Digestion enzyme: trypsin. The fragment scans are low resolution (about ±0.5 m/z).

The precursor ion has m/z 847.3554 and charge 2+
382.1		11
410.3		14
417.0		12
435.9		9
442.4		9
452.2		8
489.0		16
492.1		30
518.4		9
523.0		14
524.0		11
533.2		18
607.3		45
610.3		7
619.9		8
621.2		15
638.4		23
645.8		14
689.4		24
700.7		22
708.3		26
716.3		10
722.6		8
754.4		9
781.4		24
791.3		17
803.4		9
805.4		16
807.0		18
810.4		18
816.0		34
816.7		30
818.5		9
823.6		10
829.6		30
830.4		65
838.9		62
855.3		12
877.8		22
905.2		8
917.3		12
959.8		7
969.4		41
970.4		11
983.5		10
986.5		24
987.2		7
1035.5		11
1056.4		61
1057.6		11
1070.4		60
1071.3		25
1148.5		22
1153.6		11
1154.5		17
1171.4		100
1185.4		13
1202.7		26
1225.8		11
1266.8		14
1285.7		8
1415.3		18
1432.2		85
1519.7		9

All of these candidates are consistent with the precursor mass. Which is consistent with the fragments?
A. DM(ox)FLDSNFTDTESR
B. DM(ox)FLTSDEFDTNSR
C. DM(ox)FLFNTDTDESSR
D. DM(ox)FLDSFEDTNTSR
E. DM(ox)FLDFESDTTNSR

The peptide is DM(ox)FLDSNFTDTESR (A).

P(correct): 99%
Peaks accounted for: 1171.4 -> y10, 1056.4 -> y9, 1070.4 -> b9-17, 607.3 -> y5, 969.4 -> y8, 492.1 -> y4, 708.3 -> y6, 1071.3 -> b9-17 M+1, 986.5 -> b8, 638.4 -> b5, 1415.3 -> b12-17, 1154.5 -> y10-17, 410.3 -> b3, 523.0 -> b4, 1185.4 -> b10-17, 855.3 -> y7, 970.4 -> y8 M+1, 382.1 -> a3, 716.3 -> y12^2, 1519.7 -> b13, 1285.7 -> b11-18, 610.3 -> a5